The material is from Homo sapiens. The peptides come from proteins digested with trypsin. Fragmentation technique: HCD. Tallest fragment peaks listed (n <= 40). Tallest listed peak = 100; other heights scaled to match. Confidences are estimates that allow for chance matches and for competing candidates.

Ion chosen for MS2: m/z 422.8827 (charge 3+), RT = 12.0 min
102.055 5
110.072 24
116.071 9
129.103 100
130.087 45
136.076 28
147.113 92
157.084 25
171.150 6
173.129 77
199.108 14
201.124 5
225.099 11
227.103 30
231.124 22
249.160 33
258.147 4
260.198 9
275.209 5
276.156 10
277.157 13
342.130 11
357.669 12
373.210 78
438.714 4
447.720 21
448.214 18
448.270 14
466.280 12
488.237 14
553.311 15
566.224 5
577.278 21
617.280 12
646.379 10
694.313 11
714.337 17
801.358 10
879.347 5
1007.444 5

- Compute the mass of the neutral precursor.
  1265.626 Da, obtained as 3 × (m/z − 1.00728).

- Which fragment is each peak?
  102.055 [imm(E)] | 110.072 [imm(H)] | 129.103 [y1-H2O+] | 130.087 [y1-NH3+] | 147.113 [y1+] | 173.129 [a2+] | 199.108 [internal-PE-CO] | 201.124 [b2+] | 225.099 [internal-HS] | 227.103 [internal-PE] | 258.147 [y2-H2O+] | 276.156 [y2+] | 277.157 [b5++] | 342.130 [internal-PED] | 357.669 [y6++] | 373.210 [y3+] | 438.714 [b8-H2O++] | 447.720 [b8++] | 448.270 [b4-H2O+] | 466.280 [b4+] | 488.237 [y4+] | 553.311 [b5+] | 617.280 [y5+] | 714.337 [y6+] | 801.358 [y7+]

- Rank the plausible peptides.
  * SLKHSPEDPEK	0.99

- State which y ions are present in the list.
  y1, y2, y3, y4, y5, y6 and y7.

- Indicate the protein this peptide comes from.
  DNA-dependent protein kinase catalytic subunit (PRKDC, P78527), residues 690 to 700.

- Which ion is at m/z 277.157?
  mz=277.157; ion=b5++; description=the first 5 residues (SLKHS), charge 2+

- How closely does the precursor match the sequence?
  Since the calculated m/z is 422.8823, the error works out to +0.9 ppm.